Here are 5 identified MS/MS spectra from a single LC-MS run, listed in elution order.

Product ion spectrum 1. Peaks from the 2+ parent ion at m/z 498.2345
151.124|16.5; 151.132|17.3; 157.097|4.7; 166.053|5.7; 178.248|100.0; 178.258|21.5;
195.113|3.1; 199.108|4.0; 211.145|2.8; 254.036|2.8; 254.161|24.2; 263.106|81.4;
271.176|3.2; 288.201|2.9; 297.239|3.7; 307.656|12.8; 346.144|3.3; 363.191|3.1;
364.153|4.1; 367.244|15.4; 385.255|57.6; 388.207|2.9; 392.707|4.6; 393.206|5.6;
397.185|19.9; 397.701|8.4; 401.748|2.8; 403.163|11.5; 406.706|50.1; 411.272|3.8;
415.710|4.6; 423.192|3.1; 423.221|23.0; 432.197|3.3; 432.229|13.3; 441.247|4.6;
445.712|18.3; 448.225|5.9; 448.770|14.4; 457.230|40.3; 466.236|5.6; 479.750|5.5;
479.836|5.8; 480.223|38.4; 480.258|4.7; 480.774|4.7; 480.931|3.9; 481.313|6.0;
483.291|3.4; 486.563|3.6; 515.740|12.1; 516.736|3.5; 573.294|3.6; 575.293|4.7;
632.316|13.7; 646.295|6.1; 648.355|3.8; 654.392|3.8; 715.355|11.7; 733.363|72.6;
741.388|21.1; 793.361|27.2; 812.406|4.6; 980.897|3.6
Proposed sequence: SPFRSGTPM(ox)
Estimated confidence: very high
Peaks accounted for:
151.124|16.5 [unknown]; 151.132|17.3 [unknown]; 157.097|4.7 [a2]; 166.053|5.7 [y1]; 178.248|100.0 [unknown]; 178.258|21.5 [unknown];
195.113|3.1 [unknown]; 199.108|4.0 [y2-CH4SO]; 211.145|2.8 [unknown]; 254.036|2.8 [unknown]; 254.161|24.2 [unknown]; 263.106|81.4 [y2];
271.176|3.2 [unknown]; 288.201|2.9 [unknown]; 297.239|3.7 [unknown]; 307.656|12.8 [b6-H2O++]; 346.144|3.3 [y3-H2O]; 363.191|3.1 [unknown];
364.153|4.1 [y3]; 367.244|15.4 [unknown]; 385.255|57.6 [unknown]; 388.207|2.9 [unknown]; 392.707|4.6 [unknown]; 393.206|5.6 [unknown];
397.185|19.9 [y7-H2O++]; 397.701|8.4 [unknown]; 401.748|2.8 [unknown]; 403.163|11.5 [y4-H2O]; 406.706|50.1 [b8-H2O++]; 411.272|3.8 [unknown];
415.710|4.6 [b8++]; 423.192|3.1 [unknown]; 423.221|23.0 [unknown]; 432.197|3.3 [unknown]; 432.229|13.3 [unknown]; 441.247|4.6 [unknown];
445.712|18.3 [y8-H2O++]; 448.225|5.9 [unknown]; 448.770|14.4 [unknown]; 457.230|40.3 [unknown]; 466.236|5.6 [p-CH4SO++]; 479.750|5.5 [unknown];
479.836|5.8 [unknown]; 480.223|38.4 [unknown]; 480.258|4.7 [unknown]; 480.774|4.7 [unknown]; 480.931|3.9 [unknown]; 481.313|6.0 [unknown];
483.291|3.4 [unknown]; 486.563|3.6 [unknown]; 515.740|12.1 [unknown]; 516.736|3.5 [unknown]; 573.294|3.6 [unknown]; 575.293|4.7 [b5];
632.316|13.7 [b6]; 646.295|6.1 [y6-H2O]; 648.355|3.8 [unknown]; 654.392|3.8 [unknown]; 715.355|11.7 [b7-H2O]; 733.363|72.6 [b7];
741.388|21.1 [unknown]; 793.361|27.2 [y7-H2O]; 812.406|4.6 [b8-H2O]; 980.897|3.6 [unknown]

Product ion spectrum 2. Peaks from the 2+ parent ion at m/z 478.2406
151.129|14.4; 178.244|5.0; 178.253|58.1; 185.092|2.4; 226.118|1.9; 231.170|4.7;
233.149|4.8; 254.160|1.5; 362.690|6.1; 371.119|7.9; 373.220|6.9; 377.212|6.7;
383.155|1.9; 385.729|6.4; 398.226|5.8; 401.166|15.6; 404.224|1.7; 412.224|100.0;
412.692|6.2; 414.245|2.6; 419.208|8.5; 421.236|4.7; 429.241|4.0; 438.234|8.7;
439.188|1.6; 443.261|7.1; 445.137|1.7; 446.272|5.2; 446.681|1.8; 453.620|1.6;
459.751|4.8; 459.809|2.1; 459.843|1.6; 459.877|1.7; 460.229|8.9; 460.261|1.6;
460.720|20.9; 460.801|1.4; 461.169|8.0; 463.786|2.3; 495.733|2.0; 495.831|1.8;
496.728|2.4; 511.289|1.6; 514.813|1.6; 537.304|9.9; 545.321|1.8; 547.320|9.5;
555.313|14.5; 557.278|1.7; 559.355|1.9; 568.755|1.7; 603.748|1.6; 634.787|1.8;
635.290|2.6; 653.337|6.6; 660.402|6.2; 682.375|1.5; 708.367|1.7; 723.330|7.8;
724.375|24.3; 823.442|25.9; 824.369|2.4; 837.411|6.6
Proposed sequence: SPSEPPQTL
Estimated confidence: high
Peaks accounted for:
151.129|14.4 [unknown]; 178.244|5.0 [unknown]; 178.253|58.1 [unknown]; 185.092|2.4 [b2]; 226.118|1.9 [unknown]; 231.170|4.7 [unknown];
233.149|4.8 [y2]; 254.160|1.5 [unknown]; 362.690|6.1 [unknown]; 371.119|7.9 [unknown]; 373.220|6.9 [unknown]; 377.212|6.7 [unknown];
383.155|1.9 [b4-H2O]; 385.729|6.4 [unknown]; 398.226|5.8 [unknown]; 401.166|15.6 [b4]; 404.224|1.7 [unknown]; 412.224|100.0 [unknown];
412.692|6.2 [unknown]; 414.245|2.6 [unknown]; 419.208|8.5 [unknown]; 421.236|4.7 [unknown]; 429.241|4.0 [unknown]; 438.234|8.7 [unknown];
439.188|1.6 [unknown]; 443.261|7.1 [unknown]; 445.137|1.7 [unknown]; 446.272|5.2 [unknown]; 446.681|1.8 [unknown]; 453.620|1.6 [unknown];
459.751|4.8 [unknown]; 459.809|2.1 [unknown]; 459.843|1.6 [unknown]; 459.877|1.7 [unknown]; 460.229|8.9 [unknown]; 460.261|1.6 [unknown];
460.720|20.9 [unknown]; 460.801|1.4 [unknown]; 461.169|8.0 [unknown]; 463.786|2.3 [unknown]; 495.733|2.0 [unknown]; 495.831|1.8 [unknown];
496.728|2.4 [unknown]; 511.289|1.6 [unknown]; 514.813|1.6 [unknown]; 537.304|9.9 [y5-H2O]; 545.321|1.8 [unknown]; 547.320|9.5 [unknown];
555.313|14.5 [y5]; 557.278|1.7 [unknown]; 559.355|1.9 [unknown]; 568.755|1.7 [unknown]; 603.748|1.6 [unknown]; 634.787|1.8 [unknown];
635.290|2.6 [unknown]; 653.337|6.6 [unknown]; 660.402|6.2 [unknown]; 682.375|1.5 [unknown]; 708.367|1.7 [unknown]; 723.330|7.8 [b7];
724.375|24.3 [unknown]; 823.442|25.9 [unknown]; 824.369|2.4 [unknown]; 837.411|6.6 [unknown]
Probably co-isolated: APQLTASRL, 2+, precursor 478.78. Ions: y4 446.272, b5 511.289, y5 547.320, y6 660.402

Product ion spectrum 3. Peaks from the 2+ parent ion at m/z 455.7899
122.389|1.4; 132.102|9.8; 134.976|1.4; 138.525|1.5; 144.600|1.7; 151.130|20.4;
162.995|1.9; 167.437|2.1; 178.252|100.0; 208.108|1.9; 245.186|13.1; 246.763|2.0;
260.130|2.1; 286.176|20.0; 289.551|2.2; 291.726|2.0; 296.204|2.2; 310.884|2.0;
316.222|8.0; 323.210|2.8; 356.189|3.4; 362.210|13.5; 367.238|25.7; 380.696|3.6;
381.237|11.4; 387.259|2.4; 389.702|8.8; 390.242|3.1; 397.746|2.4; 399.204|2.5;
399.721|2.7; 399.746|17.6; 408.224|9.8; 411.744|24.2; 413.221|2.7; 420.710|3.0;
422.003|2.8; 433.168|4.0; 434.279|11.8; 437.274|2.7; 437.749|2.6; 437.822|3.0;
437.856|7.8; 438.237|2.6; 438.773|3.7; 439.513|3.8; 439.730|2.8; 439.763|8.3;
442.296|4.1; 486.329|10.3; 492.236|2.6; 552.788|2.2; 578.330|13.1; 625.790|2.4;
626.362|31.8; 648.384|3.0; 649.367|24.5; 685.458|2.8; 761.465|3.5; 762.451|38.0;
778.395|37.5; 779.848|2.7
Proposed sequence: QPAKVAALL
Estimated confidence: very high
Peaks accounted for:
122.389|1.4 [unknown]; 132.102|9.8 [y1]; 134.976|1.4 [unknown]; 138.525|1.5 [unknown]; 144.600|1.7 [unknown]; 151.130|20.4 [unknown];
162.995|1.9 [unknown]; 167.437|2.1 [unknown]; 178.252|100.0 [unknown]; 208.108|1.9 [b2-H2O]; 245.186|13.1 [y2]; 246.763|2.0 [unknown];
260.130|2.1 [unknown]; 286.176|20.0 [unknown]; 289.551|2.2 [unknown]; 291.726|2.0 [unknown]; 296.204|2.2 [unknown]; 310.884|2.0 [unknown];
316.222|8.0 [y3]; 323.210|2.8 [unknown]; 356.189|3.4 [unknown]; 362.210|13.5 [unknown]; 367.238|25.7 [unknown]; 380.696|3.6 [unknown];
381.237|11.4 [b8-H2O++]; 387.259|2.4 [y4]; 389.702|8.8 [unknown]; 390.242|3.1 [b8++]; 397.746|2.4 [unknown]; 399.204|2.5 [unknown];
399.721|2.7 [unknown]; 399.746|17.6 [unknown]; 408.224|9.8 [b4-NH3]; 411.744|24.2 [unknown]; 413.221|2.7 [unknown]; 420.710|3.0 [unknown];
422.003|2.8 [unknown]; 433.168|4.0 [unknown]; 434.279|11.8 [unknown]; 437.274|2.7 [unknown]; 437.749|2.6 [unknown]; 437.822|3.0 [unknown];
437.856|7.8 [unknown]; 438.237|2.6 [unknown]; 438.773|3.7 [unknown]; 439.513|3.8 [unknown]; 439.730|2.8 [unknown]; 439.763|8.3 [unknown];
442.296|4.1 [unknown]; 486.329|10.3 [y5]; 492.236|2.6 [unknown]; 552.788|2.2 [unknown]; 578.330|13.1 [b6-NH3]; 625.790|2.4 [unknown];
626.362|31.8 [unknown]; 648.384|3.0 [b7-H2O]; 649.367|24.5 [b7-NH3]; 685.458|2.8 [y7]; 761.465|3.5 [b8-H2O]; 762.451|38.0 [b8-NH3];
778.395|37.5 [unknown]; 779.848|2.7 [unknown]

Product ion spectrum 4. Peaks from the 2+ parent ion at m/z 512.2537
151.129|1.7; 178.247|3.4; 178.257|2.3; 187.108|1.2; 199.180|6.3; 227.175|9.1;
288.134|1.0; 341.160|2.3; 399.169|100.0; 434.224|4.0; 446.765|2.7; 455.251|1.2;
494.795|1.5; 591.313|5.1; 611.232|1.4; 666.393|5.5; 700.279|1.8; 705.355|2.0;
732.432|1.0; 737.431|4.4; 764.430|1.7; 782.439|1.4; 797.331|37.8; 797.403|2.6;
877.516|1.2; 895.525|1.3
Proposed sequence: LLCCTFQPV
Estimated confidence: high
Peaks accounted for:
151.129|1.7 [unknown]; 178.247|3.4 [unknown]; 178.257|2.3 [unknown]; 187.108|1.2 [unknown]; 199.180|6.3 [a2]; 227.175|9.1 [b2];
288.134|1.0 [unknown]; 341.160|2.3 [unknown]; 399.169|100.0 [unknown]; 434.224|4.0 [unknown]; 446.765|2.7 [unknown]; 455.251|1.2 [unknown];
494.795|1.5 [unknown]; 591.313|5.1 [y5]; 611.232|1.4 [unknown]; 666.393|5.5 [unknown]; 700.279|1.8 [unknown]; 705.355|2.0 [unknown];
732.432|1.0 [unknown]; 737.431|4.4 [unknown]; 764.430|1.7 [unknown]; 782.439|1.4 [unknown]; 797.331|37.8 [y7]; 797.403|2.6 [unknown];
877.516|1.2 [unknown]; 895.525|1.3 [unknown]

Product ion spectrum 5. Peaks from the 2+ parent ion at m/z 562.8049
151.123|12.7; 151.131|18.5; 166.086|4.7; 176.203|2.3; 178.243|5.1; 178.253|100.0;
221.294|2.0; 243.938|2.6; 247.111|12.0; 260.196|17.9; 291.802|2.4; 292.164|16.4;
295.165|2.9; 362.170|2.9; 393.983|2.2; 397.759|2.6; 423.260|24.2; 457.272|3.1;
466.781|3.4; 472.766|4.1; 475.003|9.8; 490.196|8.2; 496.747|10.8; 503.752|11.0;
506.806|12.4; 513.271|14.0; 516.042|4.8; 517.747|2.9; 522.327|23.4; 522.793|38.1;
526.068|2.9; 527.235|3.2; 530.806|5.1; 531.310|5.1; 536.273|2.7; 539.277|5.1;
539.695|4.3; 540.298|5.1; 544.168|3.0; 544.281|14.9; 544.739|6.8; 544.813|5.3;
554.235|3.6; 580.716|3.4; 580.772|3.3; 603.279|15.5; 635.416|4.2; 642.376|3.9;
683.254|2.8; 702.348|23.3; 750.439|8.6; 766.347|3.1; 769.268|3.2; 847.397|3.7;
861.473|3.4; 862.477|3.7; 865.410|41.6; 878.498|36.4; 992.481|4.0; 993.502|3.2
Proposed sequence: VM(ox)QDIVYKL
Estimated confidence: very high
Peaks accounted for:
151.123|12.7 [unknown]; 151.131|18.5 [unknown]; 166.086|4.7 [unknown]; 176.203|2.3 [unknown]; 178.243|5.1 [unknown]; 178.253|100.0 [unknown];
221.294|2.0 [unknown]; 243.938|2.6 [unknown]; 247.111|12.0 [b2]; 260.196|17.9 [y2]; 291.802|2.4 [unknown]; 292.164|16.4 [unknown];
295.165|2.9 [unknown]; 362.170|2.9 [unknown]; 393.983|2.2 [unknown]; 397.759|2.6 [unknown]; 423.260|24.2 [y3]; 457.272|3.1 [unknown];
466.781|3.4 [unknown]; 472.766|4.1 [unknown]; 475.003|9.8 [unknown]; 490.196|8.2 [b4]; 496.747|10.8 [unknown]; 503.752|11.0 [unknown];
506.806|12.4 [unknown]; 513.271|14.0 [y8++]; 516.042|4.8 [unknown]; 517.747|2.9 [unknown]; 522.327|23.4 [y4]; 522.793|38.1 [unknown];
526.068|2.9 [unknown]; 527.235|3.2 [unknown]; 530.806|5.1 [p-CH4SO++]; 531.310|5.1 [p-CH4SO++ 13C]; 536.273|2.7 [unknown]; 539.277|5.1 [unknown];
539.695|4.3 [unknown]; 540.298|5.1 [unknown]; 544.168|3.0 [unknown]; 544.281|14.9 [unknown]; 544.739|6.8 [unknown]; 544.813|5.3 [unknown];
554.235|3.6 [unknown]; 580.716|3.4 [unknown]; 580.772|3.3 [unknown]; 603.279|15.5 [b5]; 635.416|4.2 [y5]; 642.376|3.9 [unknown];
683.254|2.8 [unknown]; 702.348|23.3 [b6]; 750.439|8.6 [y6]; 766.347|3.1 [unknown]; 769.268|3.2 [unknown]; 847.397|3.7 [b7-H2O];
861.473|3.4 [y7-NH3]; 862.477|3.7 [y7-NH3 13C]; 865.410|41.6 [b7]; 878.498|36.4 [y7]; 992.481|4.0 [unknown]; 993.502|3.2 [b8]

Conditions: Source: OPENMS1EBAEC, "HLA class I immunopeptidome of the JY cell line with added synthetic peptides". organism=Homo sapiens. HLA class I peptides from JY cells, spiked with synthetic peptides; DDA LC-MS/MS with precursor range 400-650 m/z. The sample: strain: JY cell line. Which protease was used? None; the peptides were measured undigested. Fragmentation type: CID.